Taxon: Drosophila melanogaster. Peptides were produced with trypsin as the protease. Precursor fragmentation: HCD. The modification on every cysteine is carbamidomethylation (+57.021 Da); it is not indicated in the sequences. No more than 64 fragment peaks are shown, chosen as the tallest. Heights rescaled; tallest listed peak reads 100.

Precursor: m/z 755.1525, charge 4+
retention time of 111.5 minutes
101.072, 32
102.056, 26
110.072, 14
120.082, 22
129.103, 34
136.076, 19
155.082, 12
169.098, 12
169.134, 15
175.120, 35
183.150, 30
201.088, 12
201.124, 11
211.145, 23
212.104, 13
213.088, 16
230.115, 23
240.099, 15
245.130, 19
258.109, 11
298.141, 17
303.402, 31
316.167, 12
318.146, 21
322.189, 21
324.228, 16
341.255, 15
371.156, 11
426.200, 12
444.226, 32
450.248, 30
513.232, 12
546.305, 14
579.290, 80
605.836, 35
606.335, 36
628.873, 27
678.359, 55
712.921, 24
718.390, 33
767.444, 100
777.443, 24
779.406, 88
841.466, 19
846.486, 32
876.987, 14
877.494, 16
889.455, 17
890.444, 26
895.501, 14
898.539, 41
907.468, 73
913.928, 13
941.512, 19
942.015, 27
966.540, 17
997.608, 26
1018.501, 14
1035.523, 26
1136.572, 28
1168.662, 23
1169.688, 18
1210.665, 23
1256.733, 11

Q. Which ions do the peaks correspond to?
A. 175.120 (y1+ +R), 322.189 (y2+ +F), 450.248 (y3+ +Q), 579.290 (y4+ +E), 678.359 (y5+ +V), 779.406 (y6+ +T), 907.468 (y7+ +Q), 1035.523 (y8+ +Q), 1136.572 (y9+ +T), 546.305 (b4+), 718.390 (b6+ +AT), 846.486 (b7+ +K), 1256.733 (b11+), 628.873 (b11++), 712.921 (b13++ +PA), 777.443 (b14++ +E), 841.466 (b15++ +Q), 876.987 (b16++ +A), 941.512 (b17++ +E), 889.455 (y7-H2O+), 890.444 (y7-NH3+), 1018.501 (y8-NH3+), 169.098 (int PA), 183.150 (int PL-CO), 201.088 (int EA), 201.124 (int LS), 211.145 (int PL), 212.104 (int TQ-H2O), 230.115 (int TQ), 240.099 (int EQ-H2O), 258.109 (int EQ), 298.141 (int PAE), 324.228 (int PLL), 426.200 (int PAEQ), 101.072 (imm Q), 102.056 (imm E), 120.082 (imm F), 877.494 (b16++ M+1), 942.015 (b17++ M+1)

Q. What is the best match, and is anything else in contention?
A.
* RFLEATKPLLSPAEQAETQQTVEQFR - almost certain, 99%